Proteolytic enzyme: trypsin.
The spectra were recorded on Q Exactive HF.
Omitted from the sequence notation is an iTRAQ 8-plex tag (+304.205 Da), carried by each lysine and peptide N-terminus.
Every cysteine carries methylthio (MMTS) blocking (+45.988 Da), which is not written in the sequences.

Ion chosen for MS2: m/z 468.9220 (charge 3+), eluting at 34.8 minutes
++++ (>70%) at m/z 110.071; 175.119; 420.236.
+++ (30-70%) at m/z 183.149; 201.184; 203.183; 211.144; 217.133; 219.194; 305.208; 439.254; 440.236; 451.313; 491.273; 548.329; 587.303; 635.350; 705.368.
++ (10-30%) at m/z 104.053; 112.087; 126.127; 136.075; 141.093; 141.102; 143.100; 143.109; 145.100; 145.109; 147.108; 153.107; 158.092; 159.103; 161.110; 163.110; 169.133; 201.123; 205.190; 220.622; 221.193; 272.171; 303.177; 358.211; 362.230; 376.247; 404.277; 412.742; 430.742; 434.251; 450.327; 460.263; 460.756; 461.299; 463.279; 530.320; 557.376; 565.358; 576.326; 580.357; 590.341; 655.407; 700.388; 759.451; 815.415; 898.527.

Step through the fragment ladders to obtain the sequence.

Since the precursor at m/z 468.9220 has charge 3+, its neutral mass is 1403.744 Da.

Starting from water plus a proton (19.018), the y series reads from the C-terminus:
y1 175.119: +156.101 = R
y2 303.177: +128.058 = Q
y3 440.236: +137.059 = H
y4 587.303: +147.067 = F
y5 700.388: +113.085 = L/I
y6 815.415: +115.027 = D
From the final y ion to the full peptide (MH+): 589.34 = possibly E + R, or V + W, after taking off the terminal +304.21 (order not shown)

In the b series, reading runs from the N-terminus and begins at a proton (1.007):
b1 420.236: +419.229 = D with the terminal +304.21
b2 491.273: +71.037 = A
b3 590.341: +99.068 = V
b4 705.368: +115.027 = D

It matches DAVDLFHQR, which is 1403.746 Da by calculation. The steps do not tell L from I, so the letters chosen there are not shown by the ladders.

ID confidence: near certain, 99%
Labelled peaks:
110.071	imm. H
112.087	imm. R-17
158.092	y1-17
175.119	y1
220.622	y3^2
303.177	y2
420.236	b1
440.236	y3
463.279	a2
491.273	b2
587.303	y4
590.341	b3
700.388	y5
705.368	b4
815.415	y6